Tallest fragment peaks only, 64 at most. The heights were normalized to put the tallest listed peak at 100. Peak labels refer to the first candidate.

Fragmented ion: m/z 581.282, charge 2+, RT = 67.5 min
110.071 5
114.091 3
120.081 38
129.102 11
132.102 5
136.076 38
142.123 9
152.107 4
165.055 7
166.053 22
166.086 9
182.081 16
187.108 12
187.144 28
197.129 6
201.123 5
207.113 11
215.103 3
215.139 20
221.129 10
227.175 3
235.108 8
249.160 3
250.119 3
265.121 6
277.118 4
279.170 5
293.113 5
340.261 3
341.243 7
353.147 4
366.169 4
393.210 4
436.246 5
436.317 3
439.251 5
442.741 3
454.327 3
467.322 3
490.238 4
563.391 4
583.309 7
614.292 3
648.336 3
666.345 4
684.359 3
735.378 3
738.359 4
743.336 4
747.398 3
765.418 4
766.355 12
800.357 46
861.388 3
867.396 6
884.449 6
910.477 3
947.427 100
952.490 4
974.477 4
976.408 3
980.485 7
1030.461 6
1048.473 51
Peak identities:
182.08 → y1
614.29 → y4
743.34 → y5
800.36 → y6
947.43 → y7
1048.47 → y8
215.14 → b2
980.49 → b8
293.11 → y2-H2O
1030.46 → y8-H2O
197.13 → b2-H2O
187.14 → a2
952.49 → a8
277.12 → int FE
490.24 → int FGER
120.08 → F immonium
136.08 → Y immonium
Matches:
- ITFGERFEY [firm, 99%]
Modified residues: none
Molecular formula: C55H76N12O16
Monoisotopic mass: 1160.5502 Da
Intensity explained: 59%
Protein match: Cytochrome P450 2J2 (CYP2J2, P51589)
Residues: 195-203

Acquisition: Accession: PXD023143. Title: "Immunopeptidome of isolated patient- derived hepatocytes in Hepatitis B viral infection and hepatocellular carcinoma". Material from Homo sapiens was analysed. Sample details: extract: HLA-I bound peptides (immunoprecipitation). Undigested sample; no protease applied. The instrument in this experiment was Orbitrap Fusion Lumos; ions were fragmented by HCD.